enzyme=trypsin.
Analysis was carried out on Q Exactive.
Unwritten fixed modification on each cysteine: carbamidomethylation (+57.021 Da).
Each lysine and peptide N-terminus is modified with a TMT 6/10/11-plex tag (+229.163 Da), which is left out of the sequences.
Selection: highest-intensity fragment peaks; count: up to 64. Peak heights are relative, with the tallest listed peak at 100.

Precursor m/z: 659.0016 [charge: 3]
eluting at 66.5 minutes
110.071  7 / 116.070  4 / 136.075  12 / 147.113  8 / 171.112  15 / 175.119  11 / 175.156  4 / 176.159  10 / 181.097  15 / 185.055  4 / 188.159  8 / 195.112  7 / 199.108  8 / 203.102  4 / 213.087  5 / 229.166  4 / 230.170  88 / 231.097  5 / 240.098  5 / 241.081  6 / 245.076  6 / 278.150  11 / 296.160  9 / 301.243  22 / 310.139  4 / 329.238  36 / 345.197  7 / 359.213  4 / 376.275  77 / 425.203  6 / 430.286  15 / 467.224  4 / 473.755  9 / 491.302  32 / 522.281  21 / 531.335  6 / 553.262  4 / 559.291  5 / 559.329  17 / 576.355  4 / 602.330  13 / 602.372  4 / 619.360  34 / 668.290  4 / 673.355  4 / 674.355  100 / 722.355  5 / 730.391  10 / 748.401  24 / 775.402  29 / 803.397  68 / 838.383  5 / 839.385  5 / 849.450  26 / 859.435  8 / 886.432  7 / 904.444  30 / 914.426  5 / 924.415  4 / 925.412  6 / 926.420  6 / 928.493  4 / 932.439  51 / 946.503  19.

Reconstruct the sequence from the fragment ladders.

Converting the precursor at m/z 659.0016 (3+) to neutral mass gives 1973.983 Da.

y series from the C-terminal end, starting value H2O + H+ (19.018):
y1 376.275: +357.257 = K(+229.16)
y2 491.302: +115.027 = D
y3 619.360: +128.058 = Q
y4 748.401: +129.041 = E
y5 849.450: +101.049 = T
y6 946.503: +97.053 = P
Gap from the last y ion to MH+: 1028.49 = an unread stretch

b series read N-terminus first; origin at a proton (1.007):
b1 329.238: +328.231 = V with the terminal +229.16
b2 430.286: +101.048 = T
b3 559.329: +129.043 = E
b4 674.355: +115.026 = D
b5 803.397: +129.042 = E
b6 932.439: +129.042 = E

Given the precursor mass, the b ion at 932.439 and the y ion at 946.503 break bonds that are 97.06 apart: P

We match the spectrum to VTEDEEPPTEQDK, calculated mass 1973.984 Da.

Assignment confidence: 99%
Labelled peaks:
171.112: int PT-CO
181.097: int PT-H2O
195.112: int PP
199.108: int PT
203.102: int TE-CO
213.087: int TE-H2O
230.170: intact tag
231.097: int TE
245.076: int ED
278.150: int PPT-H2O
296.160: int PPT
301.243: a(1)
329.238: b(1)
376.275: y(1)
425.203: int EPPT
430.286: b(2)
473.755: y(6)^2+
491.302: y(2)
522.281: y(7)^2+
531.335: a(3)
553.262: int PPTEQ
559.329: b(3)
602.330: y(3)-NH3
619.360: y(3)
668.290: int PPTEQD
674.355: b(4)
730.391: y(4)-H2O
748.401: y(4)
775.402: a(5)
803.397: b(5)
849.450: y(5)
904.444: a(6)
914.426: b(6)-H2O
928.493: y(6)-H2O
932.439: b(6)
946.503: y(6)